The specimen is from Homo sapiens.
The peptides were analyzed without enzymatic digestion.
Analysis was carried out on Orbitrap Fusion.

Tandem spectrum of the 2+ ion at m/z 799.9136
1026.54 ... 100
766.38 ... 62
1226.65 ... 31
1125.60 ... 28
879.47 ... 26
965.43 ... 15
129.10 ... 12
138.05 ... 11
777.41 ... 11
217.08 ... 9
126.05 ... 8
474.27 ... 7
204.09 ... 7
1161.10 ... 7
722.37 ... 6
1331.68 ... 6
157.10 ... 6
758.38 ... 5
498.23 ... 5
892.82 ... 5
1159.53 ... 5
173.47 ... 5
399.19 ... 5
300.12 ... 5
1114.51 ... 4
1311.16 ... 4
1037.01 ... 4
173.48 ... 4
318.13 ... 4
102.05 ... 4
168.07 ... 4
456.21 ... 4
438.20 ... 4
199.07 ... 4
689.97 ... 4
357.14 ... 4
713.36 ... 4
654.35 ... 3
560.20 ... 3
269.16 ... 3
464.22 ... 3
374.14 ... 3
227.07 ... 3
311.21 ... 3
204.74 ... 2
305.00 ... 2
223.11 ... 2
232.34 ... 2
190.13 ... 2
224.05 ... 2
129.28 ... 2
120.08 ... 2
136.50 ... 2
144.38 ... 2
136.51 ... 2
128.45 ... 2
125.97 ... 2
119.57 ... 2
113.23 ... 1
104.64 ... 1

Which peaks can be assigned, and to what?
y(2) +HL (269.16), y(6) (766.38), y(7) +L (879.47), y(8) +F (1026.54), y(9) +V (1125.60), y(10) +T (1226.65), b(2) +GV (157.10), y(12)-NH3(2+) (713.36), b(5)-H2O (456.21), a(2) (129.10), SE-H2O internal (199.07), SE internal (217.08), SET-H2O internal (300.12), SET internal (318.13), E immonium (102.05), F immonium (120.08)

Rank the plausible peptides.
GVSETVFLPREDHL
Estimated confidence: very strong, 98%